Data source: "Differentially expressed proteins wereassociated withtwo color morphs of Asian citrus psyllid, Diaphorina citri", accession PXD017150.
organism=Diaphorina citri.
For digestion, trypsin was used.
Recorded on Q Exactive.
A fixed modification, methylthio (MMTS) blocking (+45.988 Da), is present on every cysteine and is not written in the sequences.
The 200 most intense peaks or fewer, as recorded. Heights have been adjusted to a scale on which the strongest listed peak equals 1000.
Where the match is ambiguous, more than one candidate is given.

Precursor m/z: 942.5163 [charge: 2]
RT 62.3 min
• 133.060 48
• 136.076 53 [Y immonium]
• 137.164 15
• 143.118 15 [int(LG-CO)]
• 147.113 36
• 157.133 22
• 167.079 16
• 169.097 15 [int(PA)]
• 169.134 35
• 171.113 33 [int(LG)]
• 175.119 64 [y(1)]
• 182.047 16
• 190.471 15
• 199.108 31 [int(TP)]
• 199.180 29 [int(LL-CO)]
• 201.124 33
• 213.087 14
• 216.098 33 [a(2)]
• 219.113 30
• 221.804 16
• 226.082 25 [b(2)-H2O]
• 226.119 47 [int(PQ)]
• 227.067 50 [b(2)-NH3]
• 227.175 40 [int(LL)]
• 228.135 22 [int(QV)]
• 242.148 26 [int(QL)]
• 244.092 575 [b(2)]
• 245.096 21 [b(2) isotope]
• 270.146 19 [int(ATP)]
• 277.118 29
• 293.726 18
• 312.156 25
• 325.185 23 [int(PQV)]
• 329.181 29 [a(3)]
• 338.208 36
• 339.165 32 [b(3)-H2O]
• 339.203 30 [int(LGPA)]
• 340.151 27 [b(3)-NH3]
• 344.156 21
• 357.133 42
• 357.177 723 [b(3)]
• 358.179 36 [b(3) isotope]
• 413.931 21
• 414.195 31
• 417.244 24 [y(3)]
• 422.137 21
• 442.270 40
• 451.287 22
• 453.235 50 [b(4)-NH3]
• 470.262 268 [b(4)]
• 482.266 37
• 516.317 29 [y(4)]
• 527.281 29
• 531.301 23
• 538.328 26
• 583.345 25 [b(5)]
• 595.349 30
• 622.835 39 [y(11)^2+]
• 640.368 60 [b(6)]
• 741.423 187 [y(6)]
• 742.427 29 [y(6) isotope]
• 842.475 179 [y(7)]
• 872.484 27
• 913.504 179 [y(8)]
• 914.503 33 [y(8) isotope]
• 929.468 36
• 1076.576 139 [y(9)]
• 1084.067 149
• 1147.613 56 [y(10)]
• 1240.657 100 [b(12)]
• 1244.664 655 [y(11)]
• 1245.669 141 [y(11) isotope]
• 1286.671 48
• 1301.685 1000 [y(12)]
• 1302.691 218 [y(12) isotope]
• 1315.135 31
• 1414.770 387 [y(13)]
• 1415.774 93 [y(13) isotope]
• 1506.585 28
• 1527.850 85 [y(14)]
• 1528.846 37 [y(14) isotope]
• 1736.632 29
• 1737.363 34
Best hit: DQLLLGPAYATPQVLER
Conf.: firm
Monoisotopic mass: 1883.0153 Da
Error: +1.5 ppm
Bond coverage: 14 of 16
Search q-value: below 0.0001
Protein's organism: Diaphorina citri
Order not shown by the fragments: D1-Q2, L15-E16